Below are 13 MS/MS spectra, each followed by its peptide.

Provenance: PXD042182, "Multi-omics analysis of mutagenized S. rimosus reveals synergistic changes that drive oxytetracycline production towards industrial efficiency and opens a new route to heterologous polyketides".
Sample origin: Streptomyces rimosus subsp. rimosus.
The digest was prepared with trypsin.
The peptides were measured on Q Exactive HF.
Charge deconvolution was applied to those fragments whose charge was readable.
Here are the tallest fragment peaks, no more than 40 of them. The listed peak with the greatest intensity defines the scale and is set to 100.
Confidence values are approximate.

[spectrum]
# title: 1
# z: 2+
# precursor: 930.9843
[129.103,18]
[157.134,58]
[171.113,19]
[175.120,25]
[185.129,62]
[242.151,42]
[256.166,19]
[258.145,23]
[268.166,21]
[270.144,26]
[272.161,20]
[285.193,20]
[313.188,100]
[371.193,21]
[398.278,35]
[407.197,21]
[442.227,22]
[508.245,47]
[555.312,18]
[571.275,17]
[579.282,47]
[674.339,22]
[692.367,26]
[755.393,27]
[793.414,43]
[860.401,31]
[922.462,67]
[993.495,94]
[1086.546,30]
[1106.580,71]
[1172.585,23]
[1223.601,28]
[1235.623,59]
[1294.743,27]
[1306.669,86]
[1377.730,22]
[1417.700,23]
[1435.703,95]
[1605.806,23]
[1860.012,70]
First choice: AIAGIEAELAETLATMEK
Estimated confidence: 0.99
Annotated peaks:
407.197 → y3 +MEK
508.245 → y4 +T
579.282 → y5 +A
692.367 → y6 +L
793.414 → y7 +T
922.462 → y8 +E
993.495 → y9 +A
1106.580 → y10 +L
1235.623 → y11 +E
1306.669 → y12 +A
1435.703 → y13 +E
1605.806 → y15 +GI
185.129 → b2 +AI
256.166 → b3 +A
313.188 → b4 +G
555.312 → b6 +IE
755.393 → b8 +AE
129.103 → y1-18
258.145 → y2-18
1417.700 → y13-18
157.134 → a2
285.193 → a4
171.113 → int GI
242.151 → int IAG
371.193 → int AGIE

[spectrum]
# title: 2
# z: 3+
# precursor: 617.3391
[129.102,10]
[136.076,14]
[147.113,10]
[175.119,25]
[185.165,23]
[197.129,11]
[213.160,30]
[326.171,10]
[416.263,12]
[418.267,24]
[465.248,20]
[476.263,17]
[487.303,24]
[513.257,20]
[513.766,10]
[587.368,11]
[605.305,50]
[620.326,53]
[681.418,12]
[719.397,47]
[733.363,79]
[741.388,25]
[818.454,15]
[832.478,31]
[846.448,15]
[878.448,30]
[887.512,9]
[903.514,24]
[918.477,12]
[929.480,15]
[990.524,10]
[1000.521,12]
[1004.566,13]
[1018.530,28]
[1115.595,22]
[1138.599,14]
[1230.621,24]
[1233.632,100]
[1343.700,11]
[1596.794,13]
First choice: RFTAEQLTALVSDTGLK
Estimated confidence: 0.99
Annotated peaks:
147.113 → y1 +K
418.267 → y4 +TGL
620.326 → y6 +SD
719.397 → y7 +V
832.478 → y8 +L
903.514 → y9 +A
1004.566 → y10 +T
476.263 → b4
605.305 → b5 +E
733.363 → b6 +Q
846.448 → b7 +L
1018.530 → b9 +TA
129.102 → y1-18
929.480 → b8-18
465.248 → b8-18^2
1000.521 → b9-18
818.454 → a7
185.165 → int LV-28
213.160 → int LV

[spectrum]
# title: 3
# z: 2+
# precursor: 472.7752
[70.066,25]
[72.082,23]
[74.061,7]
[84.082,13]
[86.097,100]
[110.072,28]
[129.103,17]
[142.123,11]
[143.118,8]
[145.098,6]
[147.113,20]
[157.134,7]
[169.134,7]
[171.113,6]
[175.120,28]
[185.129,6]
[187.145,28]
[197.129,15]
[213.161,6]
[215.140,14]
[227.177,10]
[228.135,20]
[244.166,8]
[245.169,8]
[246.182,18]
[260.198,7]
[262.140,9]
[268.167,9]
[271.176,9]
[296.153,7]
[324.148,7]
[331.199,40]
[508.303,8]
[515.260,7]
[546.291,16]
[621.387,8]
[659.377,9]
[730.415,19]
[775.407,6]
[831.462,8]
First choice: LTAISQPSK
Estimated confidence: 0.99
Annotated peaks:
147.113 → y1 +K
331.199 → y3 +PS
546.291 → y5 +SQ
659.377 → y6 +I
730.415 → y7 +A
831.462 → y8 +T
215.140 → b2 +LT
129.103 → y1-18
197.129 → b2-18
268.167 → b3-18
187.145 → a2
157.134 → int AI-28
185.129 → int AI
70.066 → imm(P)
74.061 → imm(T)
84.082 → imm(K-17)
86.097 → imm(L/I)

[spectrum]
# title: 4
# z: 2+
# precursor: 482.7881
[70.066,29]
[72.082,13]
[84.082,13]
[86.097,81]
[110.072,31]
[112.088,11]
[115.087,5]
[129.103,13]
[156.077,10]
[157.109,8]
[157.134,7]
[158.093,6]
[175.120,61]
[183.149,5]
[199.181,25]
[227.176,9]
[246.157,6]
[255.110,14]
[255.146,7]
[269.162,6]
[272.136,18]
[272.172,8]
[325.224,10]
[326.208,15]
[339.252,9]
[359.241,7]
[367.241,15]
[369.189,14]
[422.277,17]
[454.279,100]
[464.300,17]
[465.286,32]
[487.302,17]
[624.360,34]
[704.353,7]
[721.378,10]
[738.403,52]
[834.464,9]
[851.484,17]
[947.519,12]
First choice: LLNHQIAR
Estimated confidence: 0.99
Annotated peaks:
175.120 → y1 +R
246.157 → y2 +A
359.241 → y3 +I
487.302 → y4 +Q
624.360 → y5 +H
738.403 → y6 +N
851.484 → y7 +L
227.176 → b2 +LL
157.109 → y1-18
158.093 → y1-17
721.378 → y6-17
834.464 → y7-17
199.181 → a2
86.097 → imm(L/I)
110.072 → imm(H)
112.088 → imm(R-17)

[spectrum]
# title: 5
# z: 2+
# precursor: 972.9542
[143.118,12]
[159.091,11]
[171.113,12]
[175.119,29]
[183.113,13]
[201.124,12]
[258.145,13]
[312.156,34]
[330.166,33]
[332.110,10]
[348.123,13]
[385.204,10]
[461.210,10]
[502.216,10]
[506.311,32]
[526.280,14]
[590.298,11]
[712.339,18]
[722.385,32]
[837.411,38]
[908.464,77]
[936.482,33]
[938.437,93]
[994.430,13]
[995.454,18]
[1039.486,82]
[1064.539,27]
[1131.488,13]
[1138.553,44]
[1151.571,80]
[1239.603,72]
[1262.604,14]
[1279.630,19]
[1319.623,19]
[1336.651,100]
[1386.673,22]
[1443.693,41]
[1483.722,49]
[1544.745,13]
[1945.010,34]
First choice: AVDDTGFTVTPEGEGFFR
Estimated confidence: 0.99
Annotated peaks:
175.119 → y1 +R
526.280 → y4 +GFF
712.339 → y6 +GE
938.437 → y8 +PE
1039.486 → y9 +T
1138.553 → y10 +V
1239.603 → y11 +T
1386.673 → y12 +F
1443.693 → y13 +G
1544.745 → y14 +T
171.113 → b2 +AV
502.216 → b5 +DDT
143.118 → a2
258.145 → a3
332.110 → int DDT
Looks chimeric with: LSEMFGQSQVDTDAFLR/2 at m/z 972.46, with b2 201.124, b3 330.166, b4 461.210, y4 506.311, y6 722.385, y7 837.411, y8 936.482, y9 1064.539, y10 1151.571, y11 1279.630, y12 1336.651, y13 1483.722

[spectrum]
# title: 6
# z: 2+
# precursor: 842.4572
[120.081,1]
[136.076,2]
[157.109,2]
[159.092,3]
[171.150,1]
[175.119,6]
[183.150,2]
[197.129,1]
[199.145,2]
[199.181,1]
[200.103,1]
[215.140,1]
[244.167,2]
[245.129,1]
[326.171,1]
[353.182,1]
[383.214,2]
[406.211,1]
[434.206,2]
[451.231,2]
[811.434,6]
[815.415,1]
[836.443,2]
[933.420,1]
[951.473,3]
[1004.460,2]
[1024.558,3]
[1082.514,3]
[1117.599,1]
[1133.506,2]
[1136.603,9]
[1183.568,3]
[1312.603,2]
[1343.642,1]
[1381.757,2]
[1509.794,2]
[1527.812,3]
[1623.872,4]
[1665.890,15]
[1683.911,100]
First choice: RPEALPVLVEEFER
Estimated confidence: 0.90
Annotated peaks:
175.119 → y1 +R
451.231 → y3 +FE
1117.599 → y9
1527.812 → y13
1509.794 → b13
157.109 → y1-18
434.206 → y3-17
1683.911 → precursor
120.081 → imm(F)

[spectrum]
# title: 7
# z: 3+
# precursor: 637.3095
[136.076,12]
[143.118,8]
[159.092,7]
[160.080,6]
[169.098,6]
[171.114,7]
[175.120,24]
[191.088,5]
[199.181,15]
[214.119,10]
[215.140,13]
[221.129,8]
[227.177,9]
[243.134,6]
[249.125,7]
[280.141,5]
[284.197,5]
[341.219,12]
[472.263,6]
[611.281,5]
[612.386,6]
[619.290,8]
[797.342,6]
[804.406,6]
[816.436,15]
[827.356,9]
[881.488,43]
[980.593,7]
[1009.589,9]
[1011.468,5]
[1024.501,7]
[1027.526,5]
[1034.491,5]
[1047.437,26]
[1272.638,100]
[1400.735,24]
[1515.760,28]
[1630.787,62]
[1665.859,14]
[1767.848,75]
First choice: AAHDDAWVLDRDELQR
Estimated confidence: 0.90
Annotated peaks:
175.120 → y1 +R
816.436 → y6
1400.735 → y11
1515.760 → y12 +D
1630.787 → y13 +D
1767.848 → y14 +H
280.141 → b3 +AAH
1027.526 → y8-17
159.092 → imm(W)

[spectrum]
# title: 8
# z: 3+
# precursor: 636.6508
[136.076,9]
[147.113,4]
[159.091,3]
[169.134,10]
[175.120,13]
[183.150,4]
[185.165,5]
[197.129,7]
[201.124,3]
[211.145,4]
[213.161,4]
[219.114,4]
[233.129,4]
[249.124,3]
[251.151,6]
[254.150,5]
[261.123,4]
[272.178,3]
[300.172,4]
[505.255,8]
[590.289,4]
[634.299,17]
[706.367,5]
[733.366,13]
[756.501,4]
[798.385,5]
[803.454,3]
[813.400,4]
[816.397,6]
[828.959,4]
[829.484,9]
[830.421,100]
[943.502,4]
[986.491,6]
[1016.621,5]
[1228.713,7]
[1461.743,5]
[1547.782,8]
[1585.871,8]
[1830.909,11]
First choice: TTVC[Carbamidomethyl]TSLAMIPVEC[Carbamidomethyl]VAR
Estimated confidence: 0.90
Annotated peaks:
175.120 → y1 +R
505.255 → y4 +C[Carbamidomethyl]VA
634.299 → y5 +E
733.366 → y6 +V
830.421 → y7 +P
943.502 → y8 +I
813.400 → y7-17
816.397 → b8-18
169.134 → int PV-28
183.150 → int IP-28
197.129 → int PV
201.124 → int TV
211.145 → int IP

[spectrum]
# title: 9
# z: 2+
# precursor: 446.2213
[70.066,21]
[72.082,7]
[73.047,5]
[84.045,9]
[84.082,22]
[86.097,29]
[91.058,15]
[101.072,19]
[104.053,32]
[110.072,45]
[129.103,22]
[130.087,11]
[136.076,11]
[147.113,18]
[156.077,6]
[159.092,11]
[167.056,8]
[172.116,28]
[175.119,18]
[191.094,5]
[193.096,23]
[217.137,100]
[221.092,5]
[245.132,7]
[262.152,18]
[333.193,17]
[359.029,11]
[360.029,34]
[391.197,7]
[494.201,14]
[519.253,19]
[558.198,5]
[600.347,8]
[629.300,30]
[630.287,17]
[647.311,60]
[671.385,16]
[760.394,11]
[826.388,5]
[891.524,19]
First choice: MIQQESR
Estimated confidence: 0.99
Annotated peaks:
175.119 → y1 +R
262.152 → y2 +S
391.197 → y3 +E
519.253 → y4 +Q
647.311 → y5 +Q
760.394 → y6 +I
245.132 → b2 +MI
630.287 → b5 +QQE
629.300 → y5-18
217.137 → a2
84.045 → imm(E-18)
86.097 → imm(L/I)
101.072 → imm(Q)
104.053 → imm(M)

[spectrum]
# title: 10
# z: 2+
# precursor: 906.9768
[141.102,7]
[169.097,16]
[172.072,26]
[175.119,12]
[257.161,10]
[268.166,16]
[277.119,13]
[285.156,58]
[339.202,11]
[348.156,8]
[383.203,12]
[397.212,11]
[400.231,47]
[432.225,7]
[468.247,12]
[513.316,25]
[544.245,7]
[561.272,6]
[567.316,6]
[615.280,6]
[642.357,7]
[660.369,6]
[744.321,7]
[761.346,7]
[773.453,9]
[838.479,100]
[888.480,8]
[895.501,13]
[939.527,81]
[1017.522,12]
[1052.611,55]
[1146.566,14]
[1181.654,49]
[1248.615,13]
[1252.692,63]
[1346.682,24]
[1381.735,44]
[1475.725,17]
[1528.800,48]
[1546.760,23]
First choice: NGLFEAEITPVEIPQR
Estimated confidence: 0.99
Annotated peaks:
175.119 → y1 +R
400.231 → y3 +PQ
513.316 → y4 +I
642.357 → y5 +E
838.479 → y7 +PV
939.527 → y8 +T
1052.611 → y9 +I
1181.654 → y10 +E
1252.692 → y11 +A
1381.735 → y12 +E
1528.800 → y13 +F
172.072 → b2 +NG
285.156 → b3 +L
432.225 → b4 +F
561.272 → b5 +E
761.346 → b7 +AE
383.203 → y3-17
544.245 → b5-17
615.280 → b6-17
744.321 → b7-17
257.161 → a3
277.119 → int FE
339.202 → int IPQ
348.156 → int FEA
468.247 → int EIPQ

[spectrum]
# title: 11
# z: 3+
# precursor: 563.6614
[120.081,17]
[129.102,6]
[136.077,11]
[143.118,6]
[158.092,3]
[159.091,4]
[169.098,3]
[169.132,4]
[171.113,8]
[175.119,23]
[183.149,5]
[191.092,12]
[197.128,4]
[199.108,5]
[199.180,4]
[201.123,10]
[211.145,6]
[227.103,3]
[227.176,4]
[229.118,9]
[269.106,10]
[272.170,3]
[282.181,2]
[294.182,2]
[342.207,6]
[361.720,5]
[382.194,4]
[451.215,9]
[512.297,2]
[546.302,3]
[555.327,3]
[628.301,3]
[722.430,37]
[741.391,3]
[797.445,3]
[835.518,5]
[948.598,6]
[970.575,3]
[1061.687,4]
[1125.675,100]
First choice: IGAGDDVLLLPLLSHR
Estimated confidence: 0.90
Annotated peaks:
175.119 → y1 +R
512.297 → y4 +LSH
722.430 → y6 +PL
361.720 → y6^2
835.518 → y7 +L
948.598 → y8 +L
1061.687 → y9 +L
171.113 → b2 +IG
628.301 → b7
741.391 → b8 +L
158.092 → y1-17
143.118 → a2

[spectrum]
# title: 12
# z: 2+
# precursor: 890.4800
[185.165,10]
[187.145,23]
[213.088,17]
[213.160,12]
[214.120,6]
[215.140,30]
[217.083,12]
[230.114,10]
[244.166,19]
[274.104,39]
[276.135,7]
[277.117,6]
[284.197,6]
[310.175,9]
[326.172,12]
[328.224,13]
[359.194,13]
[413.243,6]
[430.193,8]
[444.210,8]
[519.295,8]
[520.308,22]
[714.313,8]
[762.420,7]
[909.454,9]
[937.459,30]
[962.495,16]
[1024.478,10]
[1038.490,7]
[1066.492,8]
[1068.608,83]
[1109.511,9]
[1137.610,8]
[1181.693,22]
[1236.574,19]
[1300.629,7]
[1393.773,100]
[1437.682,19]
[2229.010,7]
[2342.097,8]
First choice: SEGLPDLPEAQIELLR
Estimated confidence: 0.90
Annotated peaks:
1068.608 → y9
1181.693 → y10 +L
1393.773 → y12 +PD
217.083 → b2 +SE
274.104 → b3 +G
326.172 → int LPD

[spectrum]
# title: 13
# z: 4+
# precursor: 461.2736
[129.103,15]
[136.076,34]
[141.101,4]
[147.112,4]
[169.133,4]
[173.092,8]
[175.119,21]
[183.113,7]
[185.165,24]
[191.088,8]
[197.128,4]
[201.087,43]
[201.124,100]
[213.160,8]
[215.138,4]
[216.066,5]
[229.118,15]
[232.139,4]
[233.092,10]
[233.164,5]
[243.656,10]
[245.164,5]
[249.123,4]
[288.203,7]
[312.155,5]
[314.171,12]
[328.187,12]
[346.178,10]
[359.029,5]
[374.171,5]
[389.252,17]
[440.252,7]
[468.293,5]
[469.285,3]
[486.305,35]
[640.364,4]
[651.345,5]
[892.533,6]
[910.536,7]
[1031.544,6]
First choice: VIDLYSLKPVDLPTLR
Estimated confidence: 0.90
Annotated peaks:
175.119 → y1 +R
288.203 → y2 +L
389.252 → y3 +T
486.305 → y4 +P
243.656 → y4^2
910.536 → y8
213.160 → b2 +VI
328.187 → b3 +D
468.293 → y4-18
892.533 → y8-18
185.165 → a2
312.155 → int PVD
440.252 → int KPVD
136.076 → imm(Y)